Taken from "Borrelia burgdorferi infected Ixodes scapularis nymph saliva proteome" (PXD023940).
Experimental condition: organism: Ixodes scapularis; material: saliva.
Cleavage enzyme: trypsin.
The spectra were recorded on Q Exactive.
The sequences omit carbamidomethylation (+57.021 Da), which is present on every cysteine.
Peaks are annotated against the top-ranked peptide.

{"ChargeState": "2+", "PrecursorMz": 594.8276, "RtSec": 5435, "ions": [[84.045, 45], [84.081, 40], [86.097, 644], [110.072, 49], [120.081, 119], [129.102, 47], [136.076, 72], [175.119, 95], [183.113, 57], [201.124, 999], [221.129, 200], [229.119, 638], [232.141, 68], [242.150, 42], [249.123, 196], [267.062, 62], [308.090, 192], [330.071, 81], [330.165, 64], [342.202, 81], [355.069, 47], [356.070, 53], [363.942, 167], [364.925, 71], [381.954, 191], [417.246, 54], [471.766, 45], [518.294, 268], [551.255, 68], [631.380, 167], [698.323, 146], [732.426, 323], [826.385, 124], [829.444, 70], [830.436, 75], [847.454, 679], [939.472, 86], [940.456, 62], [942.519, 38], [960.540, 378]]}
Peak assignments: y1 +R 175.12 | y3 +IE 417.25 | y4 +T 518.29 | y5 +L 631.38 | y6 +T 732.43 | y7 +D 847.45 | y8 +L 960.54 | b2 +DL 229.12 | b3 +L 342.20 | y7-H2O 829.44 | y8-H2O 942.52 | y8-H2O++ 471.77 | a2 201.12 | int(LDT) 330.17 | Imm-E-H2O 84.05 | Imm-L/I 86.10
Interpretation: DLLDTLTIER
Confidence in the match: very strong
Next best: none
Modified residues: none; Elemental formula: C51H89N13O19; Explained intensity: 66%; Bond coverage: 7 of 9; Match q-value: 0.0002; From protein: Lysosomal acid phosphatase, putative (8028036, B7PCV9); Protein positions: 198-207; Protein's organism: Ixodes scapularis; Residues the ladder does not order: D1-L2, I8-E9
Probably mixed in: TFIQFFGDGR, charge 2, m/z 594.30; its peaks: y2 232.14 | b2 249.12 | y5 551.26 | y6 698.32 | y7 826.39 | y8 939.47